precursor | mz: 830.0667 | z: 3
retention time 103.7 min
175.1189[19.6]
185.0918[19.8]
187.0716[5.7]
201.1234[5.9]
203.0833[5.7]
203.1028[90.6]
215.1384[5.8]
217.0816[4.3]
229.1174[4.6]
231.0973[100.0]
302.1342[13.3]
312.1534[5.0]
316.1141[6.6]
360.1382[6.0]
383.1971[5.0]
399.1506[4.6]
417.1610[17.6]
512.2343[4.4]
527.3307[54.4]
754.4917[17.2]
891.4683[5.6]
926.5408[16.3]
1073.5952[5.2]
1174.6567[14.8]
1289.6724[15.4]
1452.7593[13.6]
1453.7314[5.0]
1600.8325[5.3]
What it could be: {"TEADLTEEFYDTFGDKVPAALR": 0.99}
Mods: none
Molecular formula: C111H166N26O39
Calculated mass: 2487.1805 Da
Precursor mass error: -0.9 ppm
Intensity explained: 88%
Bonds covered: 10 of 21
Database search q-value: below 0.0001
Peak labels: {"175.1189": "y1", "527.3307": "y5", "754.4917": "y7", "926.5408": "y9", "1174.6567": "y11", "1289.6724": "y12", "1452.7593": "y13", "231.0973": "b2", "302.1342": "b3", "417.1610": "b4", "399.1506": "b4-H2O", "512.2343": "b5-H2O", "203.1028": "a2", "187.0716": "internal AD", "201.1234": "internal DL-CO", "215.1384": "internal LT", "217.0816": "internal DT", "229.1174": "internal DL", "316.1141": "internal EAD", "360.1382": "internal TEE"}

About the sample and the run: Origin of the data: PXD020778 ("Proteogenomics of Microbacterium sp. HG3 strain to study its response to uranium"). In terms of species, the sample is from Microbacterium sp. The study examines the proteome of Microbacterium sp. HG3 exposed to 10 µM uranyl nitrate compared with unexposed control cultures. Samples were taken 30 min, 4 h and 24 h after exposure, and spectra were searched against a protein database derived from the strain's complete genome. Peptides were produced with trypsin as the protease. The instrument was Q Exactive HF.